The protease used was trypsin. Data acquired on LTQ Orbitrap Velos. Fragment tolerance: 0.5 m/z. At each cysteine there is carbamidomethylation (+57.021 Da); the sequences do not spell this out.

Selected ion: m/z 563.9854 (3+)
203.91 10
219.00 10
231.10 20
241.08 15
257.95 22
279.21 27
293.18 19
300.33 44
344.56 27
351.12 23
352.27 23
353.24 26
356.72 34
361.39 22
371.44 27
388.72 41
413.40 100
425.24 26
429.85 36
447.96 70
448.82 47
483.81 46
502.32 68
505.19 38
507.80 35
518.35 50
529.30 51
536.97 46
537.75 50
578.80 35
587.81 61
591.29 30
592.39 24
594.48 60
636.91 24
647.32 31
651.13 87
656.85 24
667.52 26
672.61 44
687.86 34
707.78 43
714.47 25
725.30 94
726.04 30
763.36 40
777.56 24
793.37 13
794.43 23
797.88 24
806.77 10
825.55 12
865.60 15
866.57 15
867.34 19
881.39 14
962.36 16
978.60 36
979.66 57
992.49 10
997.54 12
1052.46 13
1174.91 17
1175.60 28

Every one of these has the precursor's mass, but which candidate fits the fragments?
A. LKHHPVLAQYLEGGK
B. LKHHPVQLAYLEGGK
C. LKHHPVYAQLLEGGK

A, sequence LKHHPVLAQYLEGGK.

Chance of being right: 0.99
Peaks accounted for: 203.91 = y2; 794.43 = y7; 865.60 = y8; 978.60 = y9; 587.81 = y11++; 656.85 = y12++; 725.30 = y13++; 483.81 = y13+++; 356.72 = b6++; 825.55 = b7; 413.40 = b7++; 594.48 = b10++; 651.13 = b11++; 351.12 = a3